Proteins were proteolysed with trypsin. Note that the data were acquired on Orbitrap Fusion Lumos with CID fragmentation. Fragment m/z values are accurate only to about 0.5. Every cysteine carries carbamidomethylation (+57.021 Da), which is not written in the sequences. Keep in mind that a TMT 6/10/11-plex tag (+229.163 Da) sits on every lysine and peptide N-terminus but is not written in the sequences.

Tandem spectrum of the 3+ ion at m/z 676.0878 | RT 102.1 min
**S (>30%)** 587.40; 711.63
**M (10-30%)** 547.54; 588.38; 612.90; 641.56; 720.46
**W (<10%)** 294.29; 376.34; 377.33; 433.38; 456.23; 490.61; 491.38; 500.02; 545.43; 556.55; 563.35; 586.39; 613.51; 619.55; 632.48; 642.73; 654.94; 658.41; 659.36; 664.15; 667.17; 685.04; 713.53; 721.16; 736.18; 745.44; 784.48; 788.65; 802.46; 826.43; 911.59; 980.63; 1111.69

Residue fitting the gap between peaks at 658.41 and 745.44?
Taking the difference yields 87.03, in agreement with serine (S), residue mass 87.03.

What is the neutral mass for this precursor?
Neutral mass: 2025.242 Da; formula: (m/z − 1.00728) × 3.

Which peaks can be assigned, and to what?
y1 +K = 376.34; y2 +G = 433.38; y4 +PG = 587.40; y4²⁺ = 294.29; y5 +A = 658.41; y6 +S = 745.44; y7 +G = 802.46; b6 = 911.59; b8 +SL = 1111.69; b8²⁺ = 556.55; b9²⁺ +L = 612.90; b10²⁺ +G = 641.56; b11²⁺ +S = 685.04; y7-H2O = 784.48; b7-H2O = 980.63; b8-H2O²⁺ = 547.54; b12-H2O²⁺ = 711.63; b14-H2O²⁺ = 788.65; b12²⁺ or y13-H2O²⁺ = 720.46; y4 M+1 = 588.38; y5 M+1 = 659.36

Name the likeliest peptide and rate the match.
LILNEVSLLGSAPGGK
Confidence: almost certain, 99%

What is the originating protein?
Aldehyde oxidase (AOX1, Q06278), residues 496 to 511.

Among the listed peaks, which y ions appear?
y1, y2, y4, y5, y6 and y7.